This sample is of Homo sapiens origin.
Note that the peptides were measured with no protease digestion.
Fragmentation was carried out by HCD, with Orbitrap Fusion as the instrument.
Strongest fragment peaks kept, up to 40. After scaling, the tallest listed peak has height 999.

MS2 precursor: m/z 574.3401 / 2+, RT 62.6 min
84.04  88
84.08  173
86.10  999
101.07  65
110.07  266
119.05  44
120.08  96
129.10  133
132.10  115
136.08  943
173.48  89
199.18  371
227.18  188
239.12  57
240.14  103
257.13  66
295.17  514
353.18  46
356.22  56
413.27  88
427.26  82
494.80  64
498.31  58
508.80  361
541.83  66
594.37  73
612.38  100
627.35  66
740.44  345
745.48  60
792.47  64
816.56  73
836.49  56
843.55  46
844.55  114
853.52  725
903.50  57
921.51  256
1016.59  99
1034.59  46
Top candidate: LLEKQQIYL (secure, 99%)
Mods: none | Molecular formula: C54H90N12O15 | Monoisotopic mass: 1146.6649 Da | Error: +0.7 ppm | Share of listed intensity explained: 81% | Bond coverage: 7 of 8 | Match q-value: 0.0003 | Species: Homo sapiens | Neutral mass: 1146.666 Da | Order taken from the database: K4-Q5
Annotation:
immonium E-H2O	84.04
immonium K-NH3	84.08
immonium L/I	86.10
immonium Q	101.07
y1	132.10
immonium Y	136.08
a2	199.18
b2	227.18
QQ internal	257.13
y2	295.17
b3	356.22
b7^2	427.26
KQQI internal	498.31
b8^2	508.80
b5-H2O	594.37
b5	612.38
b6	740.44
y6	792.47
b7-NH3	836.49
b7	853.52
y7-H2O	903.50
y7	921.51
b8	1016.59
y8	1034.59